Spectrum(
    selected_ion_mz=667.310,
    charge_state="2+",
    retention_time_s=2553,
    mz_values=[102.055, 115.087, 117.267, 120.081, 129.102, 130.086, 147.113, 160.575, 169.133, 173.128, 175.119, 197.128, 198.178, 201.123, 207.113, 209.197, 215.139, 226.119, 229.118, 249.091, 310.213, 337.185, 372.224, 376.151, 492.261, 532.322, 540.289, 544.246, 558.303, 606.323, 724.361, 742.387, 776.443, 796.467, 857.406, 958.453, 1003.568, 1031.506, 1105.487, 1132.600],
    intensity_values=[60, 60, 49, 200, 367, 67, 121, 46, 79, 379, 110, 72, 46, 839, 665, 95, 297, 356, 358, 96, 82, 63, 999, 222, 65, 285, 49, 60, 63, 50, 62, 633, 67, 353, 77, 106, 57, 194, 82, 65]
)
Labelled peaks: y_1 = 147.11, y_3 = 372.22, y_4 = 558.30, y_6 = 742.39, y_7 = 857.41, y_8 = 958.45, y_9 = 1105.49, b_2 = 229.12, b_3 = 376.15, y_1-H2O = 129.10, y_1-NH3 = 130.09, y_4-H2O = 540.29, y_9-H2O^2+ = 544.25, a_2 = 201.12, PQ internal = 226.12, M(+15.99)T internal = 249.09
Ranking: {"DIM(+15.99)TDPSWPQK": "99%"}
Modified residues: oxidation on M3; Molecular formula: C58H88N14O20S; Calculated monoisotopic mass: 1332.6020 Da; Bonds covered: 7 of 10; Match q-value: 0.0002; Protein: Collagen alpha-1(XV) chain (COL15A1, P39059); Protein positions: 1311-1321; Organism: Homo sapiens; Neutral mass: 1332.605 Da; Order taken from the database: D1-I2, P6-S7, P9-Q10

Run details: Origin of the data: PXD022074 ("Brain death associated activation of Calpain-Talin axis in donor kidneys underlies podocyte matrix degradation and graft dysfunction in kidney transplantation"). Taxon: Homo sapiens. Sample details: run type: fraction series; material: kidney cortex biopsy, pooled; fraction: gel slice 03. Digested with trypsin. Measurements were performed with Q Exactive HF as the instrument.